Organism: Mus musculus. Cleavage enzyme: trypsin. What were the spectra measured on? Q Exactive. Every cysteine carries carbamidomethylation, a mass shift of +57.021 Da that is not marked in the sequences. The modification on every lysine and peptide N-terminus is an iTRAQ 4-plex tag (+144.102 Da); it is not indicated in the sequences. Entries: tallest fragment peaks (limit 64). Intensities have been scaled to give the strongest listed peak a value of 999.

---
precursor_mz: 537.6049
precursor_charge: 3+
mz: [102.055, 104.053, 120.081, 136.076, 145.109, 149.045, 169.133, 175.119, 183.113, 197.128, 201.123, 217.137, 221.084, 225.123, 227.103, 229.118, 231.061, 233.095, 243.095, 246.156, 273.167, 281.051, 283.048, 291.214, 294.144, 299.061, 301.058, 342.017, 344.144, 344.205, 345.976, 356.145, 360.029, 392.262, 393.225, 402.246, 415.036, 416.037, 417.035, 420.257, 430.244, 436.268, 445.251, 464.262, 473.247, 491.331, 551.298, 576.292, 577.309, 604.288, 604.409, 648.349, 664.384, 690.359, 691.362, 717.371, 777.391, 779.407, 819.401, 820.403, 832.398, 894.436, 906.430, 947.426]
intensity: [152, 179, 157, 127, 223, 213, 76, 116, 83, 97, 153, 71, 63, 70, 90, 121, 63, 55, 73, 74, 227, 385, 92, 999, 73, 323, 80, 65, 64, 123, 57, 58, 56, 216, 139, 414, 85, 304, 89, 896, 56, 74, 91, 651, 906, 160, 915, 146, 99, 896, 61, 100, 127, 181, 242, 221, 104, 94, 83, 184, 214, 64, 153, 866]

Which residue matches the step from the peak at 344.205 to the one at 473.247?
They sit 129.042 apart, and that matches glutamate (E) (residue mass 129.043).

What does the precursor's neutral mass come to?
In daltons, 1609.793, from (m/z − 1.00728) × 3.

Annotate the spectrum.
{"291.214": "y(1)", "420.257": "y(2)", "551.298": "y(3)", "664.384": "y(4)", "779.407": "y(5)", "894.436": "y(6)", "273.167": "b(1)", "344.205": "b(2)", "473.247": "b(3)", "604.288": "b(4)", "717.371": "b(5)", "832.398": "b(6)", "947.426": "b(7)", "402.246": "y(2)-H2O", "445.251": "a(3)", "576.292": "a(4)", "201.123": "internal LD-CO", "229.118": "internal LD", "231.061": "internal DD", "344.144": "internal LDD", "102.055": "imm(E)", "104.053": "imm(M)", "145.109": "cleaved tag"}

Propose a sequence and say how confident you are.
QAEMLDDLMEK
Reliability: confident, 99%
Alternative assignments: n/a